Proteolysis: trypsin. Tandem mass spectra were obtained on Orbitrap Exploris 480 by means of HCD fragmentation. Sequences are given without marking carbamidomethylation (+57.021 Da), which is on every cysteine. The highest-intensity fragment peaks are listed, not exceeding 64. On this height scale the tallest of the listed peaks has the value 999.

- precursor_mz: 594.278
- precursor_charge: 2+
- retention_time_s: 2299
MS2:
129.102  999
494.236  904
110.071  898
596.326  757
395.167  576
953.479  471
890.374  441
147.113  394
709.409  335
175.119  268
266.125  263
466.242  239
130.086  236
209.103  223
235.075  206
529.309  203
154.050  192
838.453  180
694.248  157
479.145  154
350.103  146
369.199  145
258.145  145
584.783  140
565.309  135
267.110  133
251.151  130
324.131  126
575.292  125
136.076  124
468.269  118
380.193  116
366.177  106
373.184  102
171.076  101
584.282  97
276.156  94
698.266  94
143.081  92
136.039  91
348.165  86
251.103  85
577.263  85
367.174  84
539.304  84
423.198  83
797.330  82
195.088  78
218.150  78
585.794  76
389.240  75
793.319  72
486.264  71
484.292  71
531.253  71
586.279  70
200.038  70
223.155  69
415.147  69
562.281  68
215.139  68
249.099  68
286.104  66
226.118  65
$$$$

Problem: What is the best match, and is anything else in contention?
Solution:
1) SM[Oxidation]DEIGAVGHR (prob. 0.99)

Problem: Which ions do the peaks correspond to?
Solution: 175.119 y1 | 369.199 y3 | 468.269 y4 | 539.304 y5 | 596.326 y6 | 709.409 y7 | 838.453 y8 | 953.479 y9 | 235.075 b2 | 350.103 b3 | 479.145 b4 | 171.076 b2-CH4SO | 286.104 b3-CH4SO | 415.147 b4-CH4SO | 562.281 parent-CH4SO++ | 110.071 Imm-H

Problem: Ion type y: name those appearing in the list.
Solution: y1, y3, y4, y5, y6, y7, y8 and y9.

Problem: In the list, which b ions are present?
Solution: b2, b3 and b4.

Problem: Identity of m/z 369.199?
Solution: Assignment for m/z 369.199: y3, i.e. the last 3 residues (GHR), charge 1+.

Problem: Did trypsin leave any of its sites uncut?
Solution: None were missed.